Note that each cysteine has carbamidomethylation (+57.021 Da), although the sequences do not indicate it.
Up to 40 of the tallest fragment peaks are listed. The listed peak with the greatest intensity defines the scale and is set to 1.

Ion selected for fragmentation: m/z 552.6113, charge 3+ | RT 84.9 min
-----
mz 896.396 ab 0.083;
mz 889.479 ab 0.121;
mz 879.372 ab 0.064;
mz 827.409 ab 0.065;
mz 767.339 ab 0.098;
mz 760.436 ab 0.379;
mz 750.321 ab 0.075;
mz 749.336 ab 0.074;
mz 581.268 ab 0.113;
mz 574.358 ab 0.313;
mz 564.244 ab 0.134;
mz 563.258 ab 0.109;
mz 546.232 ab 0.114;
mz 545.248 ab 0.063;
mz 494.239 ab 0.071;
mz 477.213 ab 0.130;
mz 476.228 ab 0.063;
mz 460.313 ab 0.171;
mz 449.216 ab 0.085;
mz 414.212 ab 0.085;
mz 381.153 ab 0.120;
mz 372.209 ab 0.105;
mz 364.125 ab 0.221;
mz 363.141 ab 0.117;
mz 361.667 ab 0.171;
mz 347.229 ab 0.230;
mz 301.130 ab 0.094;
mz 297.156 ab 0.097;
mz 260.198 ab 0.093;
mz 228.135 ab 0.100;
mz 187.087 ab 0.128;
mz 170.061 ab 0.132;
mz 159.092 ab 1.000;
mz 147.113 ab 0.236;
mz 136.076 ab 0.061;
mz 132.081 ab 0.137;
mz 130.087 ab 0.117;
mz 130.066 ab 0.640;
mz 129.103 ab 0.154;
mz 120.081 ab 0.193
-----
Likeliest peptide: QDHLSWEWNLSIK
Confidence in the match: confident, 99%
Modifications: none
Calculated mass: 1654.8104 Da
Precursor mass error: +1.0 ppm
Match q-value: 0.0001
Source protein: Rho GDP-dissociation inhibitor 2 (ARHGDIB, P52566)
Location: 184-196
Species: Homo sapiens
Precursor neutral mass: 1654.812 Da
Order not shown by the fragments: Q1-H3
Assigned peaks: 129.103 -> y1-H2O, 130.087 -> y1-NH3, 147.113 -> y1, 159.092 -> imm(W), 228.135 -> NL internal, 260.198 -> y2, 301.130 -> WN internal, 347.229 -> y3, 363.141 -> b3-H2O, 364.125 -> b3-NH3, 372.209 -> y6-NH3++, 381.153 -> b3, 414.212 -> WNL internal, 460.313 -> y4, 476.228 -> b4-H2O, 477.213 -> b4-NH3, 494.239 -> b4, 563.258 -> b5-H2O, 564.244 -> b5-NH3, 574.358 -> y5, 581.268 -> b5, 749.336 -> b6-H2O, 750.321 -> b6-NH3, 760.436 -> y6, 879.372 -> b7-NH3, 889.479 -> y7, 896.396 -> b7

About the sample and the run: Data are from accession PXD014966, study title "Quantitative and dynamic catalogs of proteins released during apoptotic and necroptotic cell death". This one is from Homo sapiens. Sample details: time: 7 h; method: label-free. Enzyme used for proteolysis: trypsin. The peptide ions were fragmented by HCD.